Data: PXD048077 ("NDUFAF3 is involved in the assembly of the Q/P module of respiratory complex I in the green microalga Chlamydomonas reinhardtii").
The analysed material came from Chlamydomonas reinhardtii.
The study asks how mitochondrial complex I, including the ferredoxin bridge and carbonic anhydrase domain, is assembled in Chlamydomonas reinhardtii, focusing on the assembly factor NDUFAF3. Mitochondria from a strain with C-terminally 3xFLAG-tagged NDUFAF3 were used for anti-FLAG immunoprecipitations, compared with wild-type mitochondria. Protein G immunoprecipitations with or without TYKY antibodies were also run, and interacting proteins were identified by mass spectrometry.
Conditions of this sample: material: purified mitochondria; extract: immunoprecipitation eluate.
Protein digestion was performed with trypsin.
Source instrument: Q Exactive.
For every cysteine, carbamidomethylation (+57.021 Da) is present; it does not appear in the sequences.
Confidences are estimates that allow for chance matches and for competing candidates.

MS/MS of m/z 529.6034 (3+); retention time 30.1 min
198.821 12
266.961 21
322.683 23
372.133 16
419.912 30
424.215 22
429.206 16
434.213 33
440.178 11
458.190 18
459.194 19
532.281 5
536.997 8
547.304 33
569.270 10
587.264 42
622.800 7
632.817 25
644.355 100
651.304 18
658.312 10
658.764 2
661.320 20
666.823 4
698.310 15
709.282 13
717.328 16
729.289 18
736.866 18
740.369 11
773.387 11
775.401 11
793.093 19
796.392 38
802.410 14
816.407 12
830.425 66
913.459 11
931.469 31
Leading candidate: VAGVDDVTGEPLMQR, 0.90
PTMs: none | Elemental formula: C66H111N19O24S | Monoisotopic mass: 1585.7770 Da | Matched intensity: 45% | Backbone bonds with an ion: 6 of 14 | Neutral mass: 1585.788 Da | Order taken from the database: V1-V7, M13-R15
Labelled peaks: 322.683 y5^2, 424.215 b5-H2O, 434.213 y3, 547.304 y4, 644.355 y5, 773.387 y6, 796.392 b9-H2O, 830.425 y7, 913.459 y8-H2O, 931.469 y8